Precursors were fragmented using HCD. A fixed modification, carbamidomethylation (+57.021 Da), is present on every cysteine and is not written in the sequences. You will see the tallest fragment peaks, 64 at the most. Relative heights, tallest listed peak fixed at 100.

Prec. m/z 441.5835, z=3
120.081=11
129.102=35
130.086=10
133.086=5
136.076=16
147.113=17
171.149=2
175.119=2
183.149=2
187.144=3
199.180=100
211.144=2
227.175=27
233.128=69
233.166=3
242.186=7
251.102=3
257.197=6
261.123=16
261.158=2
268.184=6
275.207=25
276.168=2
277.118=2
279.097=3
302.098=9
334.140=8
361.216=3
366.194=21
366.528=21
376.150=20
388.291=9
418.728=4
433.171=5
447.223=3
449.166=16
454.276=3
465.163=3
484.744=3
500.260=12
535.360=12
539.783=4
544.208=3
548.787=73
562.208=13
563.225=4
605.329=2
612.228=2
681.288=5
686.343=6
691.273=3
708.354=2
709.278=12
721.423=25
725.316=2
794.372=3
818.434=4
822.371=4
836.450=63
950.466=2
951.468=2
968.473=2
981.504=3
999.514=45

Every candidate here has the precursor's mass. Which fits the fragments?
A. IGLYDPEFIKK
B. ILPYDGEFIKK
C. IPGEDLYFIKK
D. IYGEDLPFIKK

The answer is B, ILPYDGEFIKK.

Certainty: high, 99%
Fragment matches:
120.081	imm. F
129.102	y1-H2O+
130.086	y1-NH3+
136.076	imm. Y
147.113	y1+
183.149	internal LP-CO
199.180	a2+
211.144	internal LP
227.175	b2+
233.128	internal PY-CO
233.166	internal FI-CO
242.186	internal IK
251.102	internal YD-CO
257.197	y2-H2O+
261.123	internal PY
261.158	internal FI
268.184	y4++
275.207	y2+
277.118	internal EF
279.097	internal YD
302.098	internal DGE
334.140	internal GEF
361.216	y6++
366.194	y9+++
366.528	y9+++ isotope
376.150	internal PYD
388.291	y3+
418.728	y7++
433.171	internal PYDG
447.223	internal GEFI
449.166	internal DGEF
465.163	internal YDGE
500.260	y8++
535.360	y4+
539.783	y9-H2O++
548.787	y9++
605.329	y10++
709.278	internal PYDGEF
721.423	y6+
818.434	y7-H2O+
836.450	y7+
981.504	y8-H2O+
999.514	y8+